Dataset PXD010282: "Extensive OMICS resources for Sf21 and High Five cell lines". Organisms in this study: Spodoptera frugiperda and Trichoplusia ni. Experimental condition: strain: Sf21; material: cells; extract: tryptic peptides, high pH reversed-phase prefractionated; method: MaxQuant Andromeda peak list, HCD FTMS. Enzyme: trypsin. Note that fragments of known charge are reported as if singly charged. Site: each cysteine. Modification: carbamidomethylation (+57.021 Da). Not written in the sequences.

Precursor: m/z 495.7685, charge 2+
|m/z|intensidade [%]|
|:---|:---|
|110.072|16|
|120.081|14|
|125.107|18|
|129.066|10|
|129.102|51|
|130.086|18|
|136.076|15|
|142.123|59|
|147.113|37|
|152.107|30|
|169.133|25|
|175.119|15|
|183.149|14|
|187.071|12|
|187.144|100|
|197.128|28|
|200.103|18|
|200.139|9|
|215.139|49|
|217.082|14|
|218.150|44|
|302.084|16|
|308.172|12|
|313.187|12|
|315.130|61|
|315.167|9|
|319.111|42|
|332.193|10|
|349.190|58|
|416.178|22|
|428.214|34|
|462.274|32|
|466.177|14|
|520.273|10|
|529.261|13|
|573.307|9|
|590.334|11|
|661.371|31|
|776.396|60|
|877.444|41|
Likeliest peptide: LTDAQIMAK (0.99)
Formula: C42H75N11O14S | Theoretical neutral mass: 989.5216 Da | Bonds covered: 8 of 8 | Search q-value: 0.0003 | Precursor neutral mass: 989.522 Da
Explained peaks:
y_1	147.113
y_2	218.150
y_3	349.190
y_4	462.274
y_5	590.334
y_6	661.371
y_7	776.396
y_8	877.444
b_2	215.139
b_5	529.261
y_1-H2O	129.102
y_1-NH3	130.086
y_2-H2O	200.139
y_5-NH3	573.307
b_2-H2O	197.128
a_2	187.144
DA internal	187.071
AQ internal	200.103
TD internal	217.082
AQI internal	313.187
DAQ internal	315.130
TDAQ internal	416.178
DAQI internal	428.214